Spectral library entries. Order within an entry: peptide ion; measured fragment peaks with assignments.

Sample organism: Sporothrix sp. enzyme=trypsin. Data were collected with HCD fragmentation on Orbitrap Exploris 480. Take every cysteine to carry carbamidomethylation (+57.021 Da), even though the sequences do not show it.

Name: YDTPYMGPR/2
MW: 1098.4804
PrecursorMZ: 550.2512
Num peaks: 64
120.081 22
127.086 8
129.102 43
130.050 8
130.086 15
136.076 55 imm Y
141.102 6
143.118 9
145.098 13
147.077 6
147.113 28
155.081 7
159.092 7
169.097 7
169.134 100
171.076 7
171.113 7
173.092 6
173.129 7
175.119 23 y1
181.097 8
183.149 8
185.166 6
186.124 11
187.108 6
197.128 36
199.108 6
199.181 9
201.123 37
204.134 9
215.138 6
217.082 8
226.119 6
229.119 17
233.095 9
240.135 9
244.130 10
244.166 6
251.103 11 a2
258.146 7
279.099 14 b2
288.120 11
311.171 7
319.162 15
361.199 8
390.200 13
401.205 10
418.233 7
460.236 9 y4
503.284 10
507.259 6
532.271 6
623.299 11 y5
630.284 8
687.407 9
720.351 28 y6
729.357 22
821.398 12 y7
828.426 9
870.431 20
903.479 46
936.424 7 y8
999.468 9
1002.549 13
How sure: 0.99

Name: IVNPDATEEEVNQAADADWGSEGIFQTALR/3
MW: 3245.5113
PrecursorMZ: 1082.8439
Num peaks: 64
130.065 7
130.960 5
132.078 7
159.092 56 imm W
175.119 29 y1
185.165 23 a2
187.071 7 internal DA
212.103 6 internal NP
213.160 27 b2
214.119 8 internal VN
243.109 17 internal NQ
258.108 5 internal AAD
284.127 7 internal PDA
288.203 14 y2
302.101 5 internal DAD
314.147 7 internal NQA
327.203 24 b3
359.240 14 y3
373.135 6 internal ADAD
385.178 7
398.165 6 internal NPDA
444.168 6
460.288 26 y4
500.210 6
539.284 5 b5
588.348 23 y5
593.298 5 b6-NH3
610.326 13 b6
614.254 5
643.253 7
711.371 10 b7
720.336 6
735.415 68 y6
757.294 5
772.296 9
840.411 7 b8
848.501 12 y7
871.366 12
886.342 10
905.522 60 y8
968.393 5
969.445 10 b9
985.414 16
1034.564 26 y9
1084.509 7
1098.496 21 b10
1113.474 7
1121.596 34 y10
1160.610 7 y11-H2O
1161.599 7 y11-NH3
1178.618 100 y11
1181.592 5
1184.503 6
1197.567 14 b11
1311.606 5 b12
1364.698 35 y12
1479.725 30 y13
1550.761 13 y14
1665.793 18 y15
1667.752 6
1736.841 13 y16
1737.818 12
1738.797 5
1807.868 6 y17
How sure: 0.99

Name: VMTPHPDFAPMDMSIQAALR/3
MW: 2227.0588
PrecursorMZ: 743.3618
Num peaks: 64
120.081 92 imm F
129.102 50
136.076 92
141.102 15
143.119 16
147.113 33
155.081 15
155.118 29
157.134 15
159.092 23
169.134 15
171.112 15
173.129 34 internal SI-CO
175.119 75 y1
183.149 28
187.145 20
197.129 15
201.104 21
201.126 21 internal SI
203.122 35 a2
211.144 20
212.104 18
213.088 15 internal PD
215.140 28
226.119 41
229.155 36
230.114 27
235.118 23 internal PH
240.134 15
242.151 15 internal IQ
243.133 17
244.130 20
244.166 28
288.203 18 y2
304.128 27
322.141 24
344.127 67 internal PMD
354.240 20
359.243 21 y3
430.279 47 y4
541.321 15
558.336 94 y5
566.274 18 b5
577.316 17
665.304 17 internal PHPDFA
671.425 49 y6
720.397 18
758.453 100 y7
766.346 15
867.457 34
889.496 49 y8
925.437 20 b8
968.465 20 a9
996.460 84 b9
1004.520 69 y9
1021.528 29
1053.537 49
1135.561 27 y10
1136.550 15
1161.549 21
1162.568 16
1232.621 21 y11
1260.619 17
1339.586 29 b12
How sure: 0.99

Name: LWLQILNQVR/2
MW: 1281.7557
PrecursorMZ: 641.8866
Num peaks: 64
120.081 29
127.087 8
129.102 15
130.065 14
130.086 5
131.118 6
132.081 13
133.044 6
136.076 19
141.102 78
147.113 10
159.092 38 imm W
175.119 33 y1
183.149 9
184.073 14
187.087 26
199.181 10
200.141 6 internal LN-CO
201.123 9
207.114 6
210.025 7
211.143 8
212.103 10
215.140 6
226.119 17
227.102 7
228.135 6 internal LN
229.119 6
229.155 16
242.150 24 internal LQ
244.130 7
245.129 6
272.176 63 a2
274.189 7 y2
299.136 6
300.171 79 b2
339.203 6
355.236 7 internal LQI
369.217 6
397.209 6
402.246 6 y3
404.738 7
413.258 9 b3
426.758 6
428.232 6 internal WLQ
499.261 7 y4-NH3
516.288 18 y4
629.374 51 y5
714.396 5
737.432 8
742.458 62 y6
774.408 14
815.412 6
830.508 6
853.495 14 y7-NH3
870.517 80 y7
873.476 7
943.587 6
948.537 10
966.564 10
983.601 100 y8
1056.668 6
1065.598 6
1169.662 6
How sure: 0.99